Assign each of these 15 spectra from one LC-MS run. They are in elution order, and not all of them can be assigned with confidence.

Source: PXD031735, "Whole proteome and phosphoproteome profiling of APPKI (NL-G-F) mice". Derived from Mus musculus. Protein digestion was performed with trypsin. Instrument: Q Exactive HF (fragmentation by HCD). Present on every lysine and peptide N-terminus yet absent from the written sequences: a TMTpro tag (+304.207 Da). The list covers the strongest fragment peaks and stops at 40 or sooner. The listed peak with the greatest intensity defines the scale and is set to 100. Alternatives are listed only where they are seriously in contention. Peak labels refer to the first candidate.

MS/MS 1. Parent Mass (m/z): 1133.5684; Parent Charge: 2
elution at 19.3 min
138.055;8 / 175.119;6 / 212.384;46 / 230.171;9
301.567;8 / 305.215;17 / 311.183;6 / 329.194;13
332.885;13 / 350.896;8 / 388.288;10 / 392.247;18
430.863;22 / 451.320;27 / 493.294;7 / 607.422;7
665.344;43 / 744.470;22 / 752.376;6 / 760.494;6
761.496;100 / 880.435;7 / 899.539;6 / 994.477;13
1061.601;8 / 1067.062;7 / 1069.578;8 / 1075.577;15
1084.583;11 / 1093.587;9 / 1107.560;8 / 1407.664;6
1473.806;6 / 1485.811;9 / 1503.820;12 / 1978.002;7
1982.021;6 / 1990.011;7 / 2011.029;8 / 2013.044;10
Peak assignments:
ion	m/z
y1	451.320
y2	607.422
y4	761.496
b1	392.247
b2	493.294
b4	665.344
b5	752.376
b6	880.435
b7	994.477
b8	1107.560
y4-17	744.470
y8-98	1061.601
y12-98	1503.820
b12-98	1407.664
parent-98^2+	1084.583
internal-PGR	311.183
intact tag	305.215
Ranking:
  STGDSQNLGSSS[Phospho]PGRK: 80%
  STGDSQNLGS[Phospho]SSPGRK: 10%
  STGDSQNLGSS[Phospho]SPGRK: 10%
Positional isomers that this scan does not fully resolve.
Taxon: Mus musculus | Measured neutral mass: 2265.122 Da

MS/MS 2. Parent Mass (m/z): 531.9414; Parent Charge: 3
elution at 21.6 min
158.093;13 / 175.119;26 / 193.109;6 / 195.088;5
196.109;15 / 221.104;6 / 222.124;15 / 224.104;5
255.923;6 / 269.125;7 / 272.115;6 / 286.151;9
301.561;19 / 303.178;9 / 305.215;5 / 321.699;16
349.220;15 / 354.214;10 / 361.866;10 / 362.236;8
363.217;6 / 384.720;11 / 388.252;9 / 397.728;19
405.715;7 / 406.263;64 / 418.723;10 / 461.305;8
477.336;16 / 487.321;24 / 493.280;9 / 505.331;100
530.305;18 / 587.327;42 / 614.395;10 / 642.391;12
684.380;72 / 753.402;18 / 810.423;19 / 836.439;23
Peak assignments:
ion	m/z
y1	175.119
y3	303.178
y6	530.305
y7	587.327
y8	684.380
b1	406.263
b2	505.331
b3	642.391
b3^2+	321.699
y1-17	158.093
y3-17	286.151
y9-98	753.402
b2-18	487.321
b4-18^2+	363.217
a2	477.336
a3	614.395
internal-PGGG	269.125
intact tag	305.215
Ranking:
  TVHTS[Phospho]PGGGLGAR: 60%
  TVHT[Phospho]SPGGGLGAR: 35%
Positional isomers that this scan does not fully resolve.
Taxon: Mus musculus | Measured neutral mass: 1592.802 Da

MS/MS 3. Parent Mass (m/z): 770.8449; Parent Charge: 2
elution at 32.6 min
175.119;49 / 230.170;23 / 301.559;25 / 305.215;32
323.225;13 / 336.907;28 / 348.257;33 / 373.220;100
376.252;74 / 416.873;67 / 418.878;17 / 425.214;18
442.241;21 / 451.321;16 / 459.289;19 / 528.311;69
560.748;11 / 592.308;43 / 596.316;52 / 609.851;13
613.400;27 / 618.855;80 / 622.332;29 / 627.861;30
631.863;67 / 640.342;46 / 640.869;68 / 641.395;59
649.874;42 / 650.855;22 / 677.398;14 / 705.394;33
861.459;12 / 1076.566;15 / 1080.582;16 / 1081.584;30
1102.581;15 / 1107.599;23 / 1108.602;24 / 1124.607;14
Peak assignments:
ion	m/z
y1	175.119
y3	373.220
b1	376.252
y4-98	442.241
y6-98	640.342
b2-64	459.289
b3-98	592.308
b4-98	705.394
a1	348.257
intact tag	305.215
Ranking:
  AM[Oxidation]S[Phospho]IPTS[Phospho]PTR: 95%
Matched intensity: 32% | Measured neutral mass: 1539.675 Da

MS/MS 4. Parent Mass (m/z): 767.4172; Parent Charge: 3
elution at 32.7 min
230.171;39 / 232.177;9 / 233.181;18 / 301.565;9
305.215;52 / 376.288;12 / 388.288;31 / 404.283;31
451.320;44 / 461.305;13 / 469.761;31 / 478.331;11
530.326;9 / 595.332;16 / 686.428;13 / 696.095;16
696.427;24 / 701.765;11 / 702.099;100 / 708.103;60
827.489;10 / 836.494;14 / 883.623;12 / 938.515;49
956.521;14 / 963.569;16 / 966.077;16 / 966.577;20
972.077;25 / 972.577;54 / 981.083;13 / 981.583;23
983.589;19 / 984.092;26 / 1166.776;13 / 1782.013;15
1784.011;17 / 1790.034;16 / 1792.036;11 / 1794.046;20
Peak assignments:
ion	m/z
y1	451.320
y2	883.623
b1	404.283
b2	461.305
y5-98	1166.776
b3-98	530.326
b4-98	686.428
b6-98	938.515
b6-98^2+	469.761
a1	376.288
intact tag	305.215
Ranking:
  VGS[Phospho]RHDS[Phospho]TLKK: 55%
  VGS[Phospho]RHDST[Phospho]LKK: 45%
Positional isomers that this scan does not fully resolve.
Taxon: Mus musculus | Measured neutral mass: 2299.230 Da

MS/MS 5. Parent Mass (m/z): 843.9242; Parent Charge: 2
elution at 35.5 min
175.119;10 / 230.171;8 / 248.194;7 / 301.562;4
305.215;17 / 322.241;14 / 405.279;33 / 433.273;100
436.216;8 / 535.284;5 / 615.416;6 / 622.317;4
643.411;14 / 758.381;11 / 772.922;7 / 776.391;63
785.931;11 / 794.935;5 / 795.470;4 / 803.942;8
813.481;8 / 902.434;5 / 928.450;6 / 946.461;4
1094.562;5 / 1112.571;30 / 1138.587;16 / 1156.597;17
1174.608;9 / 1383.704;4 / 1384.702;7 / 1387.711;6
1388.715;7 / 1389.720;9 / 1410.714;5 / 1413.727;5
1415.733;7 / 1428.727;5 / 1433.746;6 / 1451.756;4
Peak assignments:
ion	m/z
y1	175.119
y4	436.216
y5	535.284
y6	622.317
y8	776.391
b1	433.273
b3	643.411
y8-18	758.381
y10-98	946.461
y12-98	1156.597
b5-98	813.481
a1	405.279
a3	615.416
parent-98^2+	794.935
intact tag	305.215
Ranking:
  QPLTS[Phospho]PGSVSSSR: 90%
  QPLT[Phospho]SPGSVSSSR: 5%
Positional isomers that this scan does not fully resolve.
Matched intensity: 61% | Taxon: Mus musculus | Measured neutral mass: 1685.834 Da

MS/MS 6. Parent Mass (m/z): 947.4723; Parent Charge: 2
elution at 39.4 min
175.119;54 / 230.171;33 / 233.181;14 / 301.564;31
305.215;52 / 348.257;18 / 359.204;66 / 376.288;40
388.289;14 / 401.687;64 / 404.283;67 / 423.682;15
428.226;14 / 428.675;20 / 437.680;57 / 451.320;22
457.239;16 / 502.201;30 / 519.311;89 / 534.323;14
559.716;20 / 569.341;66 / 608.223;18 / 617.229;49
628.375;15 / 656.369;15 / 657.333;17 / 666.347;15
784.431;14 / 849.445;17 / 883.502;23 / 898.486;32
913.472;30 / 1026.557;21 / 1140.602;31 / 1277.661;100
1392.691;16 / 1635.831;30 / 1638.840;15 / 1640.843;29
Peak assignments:
ion	m/z
y1	175.119
y3	359.204
b1	404.283
b2	519.311
b3	656.369
b5	784.431
b6	913.472
b7	1026.557
y4-98	428.226
y6-98	657.333
y8-98	883.502
y11-98	1140.602
y12-98	1277.661
y13-98	1392.691
a1	376.288
a3	628.375
parent-98^2+	898.486
intact tag	305.215
Ranking:
  VDHGAEIITQS[Phospho]PSR: 95%
Matched intensity: 53% | Taxon: Mus musculus | Measured neutral mass: 1892.930 Da

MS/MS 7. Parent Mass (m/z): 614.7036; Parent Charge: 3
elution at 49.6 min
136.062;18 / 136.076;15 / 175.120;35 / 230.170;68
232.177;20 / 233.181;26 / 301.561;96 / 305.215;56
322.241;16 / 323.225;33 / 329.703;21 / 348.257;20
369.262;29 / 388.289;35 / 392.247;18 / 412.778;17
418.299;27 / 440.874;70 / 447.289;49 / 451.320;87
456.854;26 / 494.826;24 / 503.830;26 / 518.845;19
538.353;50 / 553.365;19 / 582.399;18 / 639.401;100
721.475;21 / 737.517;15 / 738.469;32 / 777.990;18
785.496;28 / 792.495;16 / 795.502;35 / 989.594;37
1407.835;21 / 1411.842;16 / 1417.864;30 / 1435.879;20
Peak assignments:
ion	m/z
y1	451.320
y2	538.353
y3	639.401
y4	738.469
b1	737.517
b1^2+	369.262
b2^2+	412.778
b3-98^2+	447.289
b4-98^2+	503.830
b5-98^2+	553.365
intact tag	305.215
Ranking:
  KSS[Phospho]LVTSK: 95%
Matched intensity: 36% | Taxon: Mus musculus | Measured neutral mass: 1841.089 Da

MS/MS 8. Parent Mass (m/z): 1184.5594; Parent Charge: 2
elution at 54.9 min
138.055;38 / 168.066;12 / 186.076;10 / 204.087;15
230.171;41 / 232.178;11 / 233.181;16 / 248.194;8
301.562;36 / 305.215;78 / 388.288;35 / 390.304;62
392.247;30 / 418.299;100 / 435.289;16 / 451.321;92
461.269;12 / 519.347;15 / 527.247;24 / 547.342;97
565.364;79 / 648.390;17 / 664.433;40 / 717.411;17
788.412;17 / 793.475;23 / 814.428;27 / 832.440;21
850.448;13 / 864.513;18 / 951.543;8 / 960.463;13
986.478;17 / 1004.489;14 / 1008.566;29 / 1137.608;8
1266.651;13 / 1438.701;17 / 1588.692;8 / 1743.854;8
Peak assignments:
ion	m/z
y1	451.321
y2	565.364
y3	664.433
y4	793.475
y5	864.513
y6	951.543
y7	1008.566
y8	1137.608
y9	1266.651
y11	1438.701
b1	418.299
b2	547.342
b3	648.390
b4-98	717.411
b5-98	832.440
b7-98	1004.489
a1	390.304
a2	519.347
intact tag	305.215
Ranking:
  LETS[Phospho]DGDEEGSAEVNK: 99%
Matched intensity: 65% | Taxon: Mus musculus | Measured neutral mass: 2367.104 Da

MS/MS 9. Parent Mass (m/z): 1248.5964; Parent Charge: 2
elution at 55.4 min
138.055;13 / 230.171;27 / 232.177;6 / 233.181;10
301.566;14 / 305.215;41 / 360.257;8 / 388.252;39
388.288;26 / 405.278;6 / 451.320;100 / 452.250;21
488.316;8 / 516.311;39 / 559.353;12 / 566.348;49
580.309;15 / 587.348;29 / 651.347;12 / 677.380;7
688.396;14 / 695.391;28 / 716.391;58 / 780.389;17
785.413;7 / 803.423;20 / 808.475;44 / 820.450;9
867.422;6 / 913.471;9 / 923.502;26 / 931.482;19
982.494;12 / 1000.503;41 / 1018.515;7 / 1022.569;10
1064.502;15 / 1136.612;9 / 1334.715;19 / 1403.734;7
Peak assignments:
ion	m/z
y1	451.320
y2	566.348
y3	695.391
y4	808.475
y5	923.502
y6	1022.569
y7	1136.612
y9	1334.715
b1	452.250
b2	580.309
b3	651.347
b4	780.389
b5	867.422
y3-18	677.380
y10-98	1403.734
b2-64	516.311
b3-64	587.348
b4-64	716.391
b5-64	803.423
b6-64	931.482
b7-98	1064.502
intact tag	305.215
Ranking:
  M[Oxidation]QAESQS[Phospho]PTNVDLEDK: 98%
Matched intensity: 69% | Taxon: Mus musculus | Measured neutral mass: 2495.178 Da

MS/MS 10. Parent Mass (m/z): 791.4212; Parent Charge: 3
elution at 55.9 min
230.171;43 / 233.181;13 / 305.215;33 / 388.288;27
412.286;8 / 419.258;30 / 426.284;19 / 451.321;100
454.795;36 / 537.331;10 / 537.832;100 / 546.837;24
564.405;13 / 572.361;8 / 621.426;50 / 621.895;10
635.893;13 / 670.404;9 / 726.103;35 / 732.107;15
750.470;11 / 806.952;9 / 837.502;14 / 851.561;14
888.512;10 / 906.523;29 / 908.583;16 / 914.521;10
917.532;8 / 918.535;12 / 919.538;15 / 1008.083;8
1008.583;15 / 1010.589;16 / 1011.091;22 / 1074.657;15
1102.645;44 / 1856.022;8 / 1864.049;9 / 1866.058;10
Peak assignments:
ion	m/z
y1	451.321
y2	564.405
y3	621.426
y4	750.470
y5	837.502
b1	419.258
b2	851.561
b2^2+	426.284
b3	908.583
b3^2+	454.795
y6-98	906.523
y8-98	1102.645
y12-98	1856.022
b5-98	1074.657
b5-98^2+	537.832
b7-98^2+	635.893
intact tag	305.215
Ranking:
  NKGPS[Phospho]PVS[Phospho]SEGIK: 95%
Matched intensity: 61% | Taxon: Mus musculus | Measured neutral mass: 2371.242 Da

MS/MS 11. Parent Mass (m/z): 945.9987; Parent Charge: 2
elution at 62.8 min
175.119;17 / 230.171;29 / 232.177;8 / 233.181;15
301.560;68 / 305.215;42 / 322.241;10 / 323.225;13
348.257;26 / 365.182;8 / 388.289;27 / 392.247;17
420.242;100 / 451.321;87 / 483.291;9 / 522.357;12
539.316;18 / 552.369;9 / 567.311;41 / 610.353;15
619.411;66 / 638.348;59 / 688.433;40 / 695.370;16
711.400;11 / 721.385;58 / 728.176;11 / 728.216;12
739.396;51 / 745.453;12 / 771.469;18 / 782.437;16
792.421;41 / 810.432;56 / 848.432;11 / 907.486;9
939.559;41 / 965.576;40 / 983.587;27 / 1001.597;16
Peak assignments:
ion	m/z
y1	451.321
y2	522.357
y3	619.411
b1	420.242
b2	567.311
b3	638.348
b4	739.396
b5	810.432
b6	907.486
y4-98	688.433
y7-98	983.587
b4-18	721.385
b5-18	792.421
a1	392.247
a2	539.316
a3	610.353
a4	711.400
a5	782.437
intact tag	305.215
Ranking:
  DFATAPPTS[Phospho]PAK: 95%
Matched intensity: 65% | Taxon: Mus musculus | Measured neutral mass: 1889.983 Da

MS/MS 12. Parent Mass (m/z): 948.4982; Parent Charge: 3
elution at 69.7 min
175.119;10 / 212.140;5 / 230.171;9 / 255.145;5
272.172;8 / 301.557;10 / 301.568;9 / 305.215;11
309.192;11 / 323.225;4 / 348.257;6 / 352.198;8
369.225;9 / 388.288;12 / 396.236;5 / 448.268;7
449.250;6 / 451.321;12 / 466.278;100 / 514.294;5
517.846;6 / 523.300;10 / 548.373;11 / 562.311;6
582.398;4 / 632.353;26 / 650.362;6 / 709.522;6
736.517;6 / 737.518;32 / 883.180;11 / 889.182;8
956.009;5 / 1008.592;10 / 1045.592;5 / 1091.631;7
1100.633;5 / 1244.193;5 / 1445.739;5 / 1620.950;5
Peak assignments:
ion	m/z
y1	175.119
y2	272.172
y3	369.225
y4	466.278
b1	737.518
b4^2+	517.846
y2-17	255.145
y3-17	352.198
y4-18	448.268
y4-17	449.250
y6-98	632.353
y10-98	1045.592
y10-98^2+	523.300
y14-98	1445.739
b14-98^2+	1008.592
a1	709.522
intact tag	305.215
Ranking:
  KPLSVS[Phospho]PSTDGLRSPS[Phospho]PPPR: 50%
  KPLSVS[Phospho]PSTDGLRS[Phospho]PSPPPR: 15%
  KPLSVSPS[Phospho]TDGLRSPS[Phospho]PPPR: 10%
  KPLSVSPST[Phospho]DGLRSPS[Phospho]PPPR: 5%
  something else: 20%
Positional isomers that this scan does not fully resolve.
Measured neutral mass: 2842.473 Da

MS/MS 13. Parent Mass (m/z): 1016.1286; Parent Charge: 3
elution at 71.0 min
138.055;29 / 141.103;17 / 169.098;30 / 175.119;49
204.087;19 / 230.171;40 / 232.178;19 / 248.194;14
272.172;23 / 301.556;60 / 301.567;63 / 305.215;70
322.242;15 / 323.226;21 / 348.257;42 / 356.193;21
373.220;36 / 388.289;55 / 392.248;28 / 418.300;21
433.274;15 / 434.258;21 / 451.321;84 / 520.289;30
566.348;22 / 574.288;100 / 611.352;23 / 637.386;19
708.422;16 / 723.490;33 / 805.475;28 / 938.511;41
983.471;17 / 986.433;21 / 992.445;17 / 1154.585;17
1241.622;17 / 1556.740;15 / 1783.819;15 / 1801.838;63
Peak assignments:
ion	m/z
y1	175.119
y3	373.220
y4	520.289
y8	938.511
y10	1154.585
y11	1241.622
y14	1556.740
y17	1801.838
b1	433.274
y3-17	356.193
y17-18	1783.819
b8-98^2+	574.288
parent-98^3+	983.471
intact tag	305.215
Ranking:
  QGS[Phospho]RESTDGSTNSNSSEGTFIFPTR: 40%
  QGSRES[Phospho]TDGSTNSNSSEGTFIFPTR: 35%
  QGSREST[Phospho]DGSTNSNSSEGTFIFPTR: 10%
Positional isomers that this scan does not fully resolve.
Taxon: Mus musculus | Measured neutral mass: 3045.364 Da

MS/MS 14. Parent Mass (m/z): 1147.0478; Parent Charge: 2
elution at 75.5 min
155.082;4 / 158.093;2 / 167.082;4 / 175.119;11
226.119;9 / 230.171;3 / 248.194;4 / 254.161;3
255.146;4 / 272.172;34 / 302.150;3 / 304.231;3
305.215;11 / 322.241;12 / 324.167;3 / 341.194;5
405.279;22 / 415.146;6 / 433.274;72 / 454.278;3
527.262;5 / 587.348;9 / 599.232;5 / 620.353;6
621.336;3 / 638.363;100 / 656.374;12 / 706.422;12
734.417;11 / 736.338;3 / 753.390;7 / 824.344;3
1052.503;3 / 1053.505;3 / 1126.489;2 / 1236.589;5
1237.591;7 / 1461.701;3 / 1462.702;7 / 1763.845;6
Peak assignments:
ion	m/z
y1	175.119
y2	272.172
y6	736.338
b1	433.274
b3	587.348
b4	734.417
y1-17	158.093
y2-18	254.161
y2-17	255.146
y3-98	341.194
y4-98	454.278
y6-98	638.363
y7-98	753.390
y10-98	1052.503
y12-98	1236.589
y14-98	1461.701
a1	405.279
a4	706.422
internal-PG	155.082
internal-PQ	226.119
internal-PGF	302.150
internal-PSDD	415.146
internal-PGFPQ	527.262
internal-PSPSDD	599.232
intact tag	305.215
y10-98 isotope	1053.505
y12-98 isotope	1237.591
Ranking:
  QPGFPQPSPSDDPSLS[Phospho]PR: 99%
Matched intensity: 85% | Taxon: Mus musculus | Measured neutral mass: 2292.081 Da

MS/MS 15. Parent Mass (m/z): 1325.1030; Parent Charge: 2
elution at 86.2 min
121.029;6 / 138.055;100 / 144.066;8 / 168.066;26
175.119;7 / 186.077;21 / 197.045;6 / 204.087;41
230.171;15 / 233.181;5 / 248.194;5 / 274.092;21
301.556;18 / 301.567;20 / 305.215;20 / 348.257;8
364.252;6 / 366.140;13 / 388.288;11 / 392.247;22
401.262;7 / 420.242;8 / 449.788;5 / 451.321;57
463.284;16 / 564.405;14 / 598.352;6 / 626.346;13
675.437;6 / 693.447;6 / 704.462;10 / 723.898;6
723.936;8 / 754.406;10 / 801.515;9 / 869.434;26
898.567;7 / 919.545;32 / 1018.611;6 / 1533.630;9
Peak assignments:
ion	m/z
y1	451.321
y2	564.405
y3	693.447
y5	919.545
y6	1018.611
b1	392.247
b2	463.284
b3	626.346
b4	754.406
b5	869.434
y3-18	675.437
b11-98	1533.630
a1	364.252
a3	598.352
intact tag	305.215
Ranking:
  SAYQDYDS[Phospho]DSDVPEELK: 60%
  SAYQDYDSDS[Phospho]DVPEELK: 25%
  something else: 15%
Positional isomers that this scan does not fully resolve.
Taxon: Mus musculus | Measured neutral mass: 2648.191 Da